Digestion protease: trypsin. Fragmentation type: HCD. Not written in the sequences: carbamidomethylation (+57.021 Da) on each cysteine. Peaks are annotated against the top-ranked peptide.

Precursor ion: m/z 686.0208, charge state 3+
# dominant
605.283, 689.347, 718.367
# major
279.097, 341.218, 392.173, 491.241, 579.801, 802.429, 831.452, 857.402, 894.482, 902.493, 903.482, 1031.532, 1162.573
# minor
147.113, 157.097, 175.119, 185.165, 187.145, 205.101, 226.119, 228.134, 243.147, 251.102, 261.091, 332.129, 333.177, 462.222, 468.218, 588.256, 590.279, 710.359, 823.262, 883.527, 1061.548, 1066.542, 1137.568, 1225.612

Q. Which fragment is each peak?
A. 175.119 -> y1 +R, 392.173 -> y3 +GC, 491.241 -> y4 +V, 605.283 -> y5 +N, 718.367 -> y6 +L, 831.452 -> y7 +L, 902.493 -> y8 +A, 1031.532 -> y9 +E, 1162.573 -> y10 +M, 243.147 -> b2 +NK, 710.359 -> b7, 894.482 -> b9 +LA, 1225.612 -> b12 +MEA, 588.256 -> y5-NH3, 226.119 -> b2-NH3, 157.097 -> internal VG, 228.134 -> internal NL, 261.091 -> internal ME, 332.129 -> internal AME, 341.218 -> internal LLN, 468.218 -> internal PAGQN

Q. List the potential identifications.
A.
1. NKPAGQNLAMEALLNVGCR: 0.99
Probably mixed in: TMEGDCEVAYTIVQEGEK, 3+, precursor 686.97. Ions: 147.113 -> y1, 333.177 -> y3, 462.222 -> y4, 590.279 -> y5, 689.347 -> y6, 802.429 -> y7, 823.262 -> b7, 903.482 -> y8, 1066.542 -> y9